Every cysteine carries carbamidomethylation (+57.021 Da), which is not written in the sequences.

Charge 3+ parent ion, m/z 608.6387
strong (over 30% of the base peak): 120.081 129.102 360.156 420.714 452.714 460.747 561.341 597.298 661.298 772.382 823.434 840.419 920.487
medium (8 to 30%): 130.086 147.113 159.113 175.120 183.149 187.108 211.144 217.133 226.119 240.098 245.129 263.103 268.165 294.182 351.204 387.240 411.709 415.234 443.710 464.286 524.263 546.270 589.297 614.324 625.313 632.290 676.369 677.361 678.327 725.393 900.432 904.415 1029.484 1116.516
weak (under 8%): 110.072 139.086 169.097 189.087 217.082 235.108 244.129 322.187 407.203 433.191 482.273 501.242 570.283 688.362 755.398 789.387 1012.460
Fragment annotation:
147.113 y1
294.182 y2
351.204 y3
464.286 y4
561.341 y5
676.369 y6
823.434 y7
920.487 y8
460.747 y8^2
433.191 b3
546.270 b4
661.298 b5
789.387 b6
904.415 b7
452.714 b7^2
501.242 b8^2
632.290 b10^2
129.102 y1-H2O
130.086 y1-NH3
482.273 b4-CH4SO
597.298 b5-CH4SO
725.393 b6-CH4SO
840.419 b7-CH4SO
443.710 b7-H2O^2
183.149 PL-CO internal
211.144 PL internal
217.133 PF-CO internal
235.108 FD-CO internal
244.129 DK internal
245.129 PF internal
263.103 FD internal
268.165 PLG internal
360.156 DPF internal
415.234 PLGF internal
120.081 F immonium
Candidate peptides:
1. M(+15.99)RELDKDPFDPLGFK	99%
Molecular formula: C82H126N20O25S | Calculated mass: 1822.8924 Da | Share of listed intensity explained: 69% | Bonds covered: 12 of 14 | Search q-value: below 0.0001 | Order not fixed by the main ion series: M1-E3
Probably mixed in: VSEQFTAMFR, charge 2, m/z 608.29; its peaks: y1 175.120, b2 187.108, y2 322.187, y4 524.263, y5 625.313, y6 772.382, y8 1029.484, y9 1116.516

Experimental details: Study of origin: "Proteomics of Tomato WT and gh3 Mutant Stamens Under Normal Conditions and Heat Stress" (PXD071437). This sample is of Solanum lycopersicum origin. Experimental condition: strain: Micro-Tom; material: stamens from 10 mm floral buds. The protein sample was treated with trypsin for digestion. Spectra from Q Exactive.